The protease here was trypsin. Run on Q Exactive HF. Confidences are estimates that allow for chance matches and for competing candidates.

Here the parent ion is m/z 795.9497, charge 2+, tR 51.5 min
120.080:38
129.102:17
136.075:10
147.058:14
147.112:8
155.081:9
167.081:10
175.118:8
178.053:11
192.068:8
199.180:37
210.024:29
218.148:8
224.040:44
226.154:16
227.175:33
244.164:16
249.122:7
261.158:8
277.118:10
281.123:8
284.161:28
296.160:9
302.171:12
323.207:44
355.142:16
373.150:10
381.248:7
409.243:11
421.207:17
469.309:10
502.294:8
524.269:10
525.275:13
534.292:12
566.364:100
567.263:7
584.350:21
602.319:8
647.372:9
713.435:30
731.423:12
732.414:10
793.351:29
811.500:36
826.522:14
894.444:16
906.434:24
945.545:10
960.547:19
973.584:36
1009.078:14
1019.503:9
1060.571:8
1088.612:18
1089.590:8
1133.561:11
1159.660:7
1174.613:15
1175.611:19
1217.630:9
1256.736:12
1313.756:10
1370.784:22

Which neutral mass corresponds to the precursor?
That works out to 1589.885 Da: (m/z − 1.00728) × 2.

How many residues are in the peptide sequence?
A total of 15 residues.

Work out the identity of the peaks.
147.11 y1; 218.15 y2; 502.29 y5; 811.50 y8; 1088.61 y11; 1217.63 y12; 227.18 b2; 1089.59 b10; 129.10 y1-H2O; 199.18 a2; 120.08 immonium F; 136.08 immonium Y

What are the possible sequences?
- LLFEGGYPVLANVAK: 0.99

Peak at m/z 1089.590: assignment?
m/z: 1089.590 | Ion: b10 | Description: the first 10 residues (LLFEGGYPVL), charge 1+